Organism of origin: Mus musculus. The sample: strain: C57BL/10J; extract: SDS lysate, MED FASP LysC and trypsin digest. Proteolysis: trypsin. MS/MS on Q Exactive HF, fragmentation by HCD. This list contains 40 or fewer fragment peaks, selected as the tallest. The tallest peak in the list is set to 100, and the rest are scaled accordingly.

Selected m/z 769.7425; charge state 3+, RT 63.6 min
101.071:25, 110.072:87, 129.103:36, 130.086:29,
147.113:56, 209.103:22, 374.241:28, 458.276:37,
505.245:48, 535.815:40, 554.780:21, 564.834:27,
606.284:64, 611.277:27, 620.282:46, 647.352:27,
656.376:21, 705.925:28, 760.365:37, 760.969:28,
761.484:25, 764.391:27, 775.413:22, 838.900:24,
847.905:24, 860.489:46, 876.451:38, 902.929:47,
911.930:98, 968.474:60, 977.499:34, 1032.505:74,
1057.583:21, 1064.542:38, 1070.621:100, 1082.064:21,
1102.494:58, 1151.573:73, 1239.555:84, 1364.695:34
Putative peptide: ARKPTEFIGGVSSTTQSWVQK - 99%
Modifications: none
Calculated monoisotopic mass: 2306.2019 Da
Explained intensity: 25%
Cleavages seen: 9 of 20
From protein: Band 4.1-like protein 3 (Epb41l3, Q9WV92)
Residues: 644-664
Precursor neutral mass: 2306.206 Da
Assignments:
147.11	y1
374.24	y3
647.35	y5
775.41	y6
977.50	y8
1064.54	y9
1151.57	y10
1364.70	y13
1057.58	b10
129.10	y1-H2O
130.09	y1-NH3
101.07	imm Q